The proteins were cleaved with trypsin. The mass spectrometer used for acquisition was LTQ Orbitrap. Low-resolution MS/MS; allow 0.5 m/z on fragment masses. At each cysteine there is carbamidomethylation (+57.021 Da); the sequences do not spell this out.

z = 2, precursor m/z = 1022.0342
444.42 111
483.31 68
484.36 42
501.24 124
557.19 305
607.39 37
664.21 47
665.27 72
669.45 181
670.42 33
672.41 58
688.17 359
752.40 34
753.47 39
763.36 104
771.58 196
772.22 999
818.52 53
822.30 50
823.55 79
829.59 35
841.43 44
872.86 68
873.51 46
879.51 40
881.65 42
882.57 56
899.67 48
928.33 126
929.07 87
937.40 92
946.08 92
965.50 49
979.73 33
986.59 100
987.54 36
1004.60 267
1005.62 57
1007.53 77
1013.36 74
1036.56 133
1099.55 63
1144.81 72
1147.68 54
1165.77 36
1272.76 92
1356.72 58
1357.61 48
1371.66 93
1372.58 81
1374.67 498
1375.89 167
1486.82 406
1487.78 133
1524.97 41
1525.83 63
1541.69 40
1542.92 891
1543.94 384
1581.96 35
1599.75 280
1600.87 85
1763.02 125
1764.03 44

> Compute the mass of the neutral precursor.
2042.054 Da, where the mass equals 2 times (m/z − 1.00728).

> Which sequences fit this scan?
{"LGQSDPAPLQHQVDIYQK(+6.02)": "firm"}

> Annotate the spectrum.
444.42 y3 | 557.19 y4 | 672.41 y5 | 771.58 y6 | 899.67 y7 | 1036.56 y8 | 1374.67 y11 | 688.17 y11 2+ | 1542.92 y13 | 772.22 y13 2+ | 829.59 y14 2+ | 965.50 y17 2+ | 501.24 b5 | 669.45 b7 | 879.51 b9 | 1007.53 b10 | 1144.81 b11 | 1272.76 b12 | 1371.66 b13 | 1486.82 b14 | 1599.75 b15 | 1763.02 b16 | 946.08 b17 2+ | 753.47 y6-H2O | 881.65 y7-H2O | 882.57 y7-NH3 | 1147.68 y9-NH3 | 1356.72 y11-H2O | 1524.97 y13-H2O | 1525.83 y13-NH3 | 928.33 y16-H2O 2+ | 483.31 b5-H2O | 1581.96 b15-H2O | 670.42 b7 isotope | 1357.61 y11-H2O isotope | 1372.58 b13 isotope | 1487.78 b14 isotope | 1543.94 y13 isotope | 1600.87 b15 isotope | 1764.03 b16 isotope

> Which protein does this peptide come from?
Transketolase (Tkt, P40142), residues 187 to 204 (not unique: other genes encoding it, 1).

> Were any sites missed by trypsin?
Missed cleavages: none.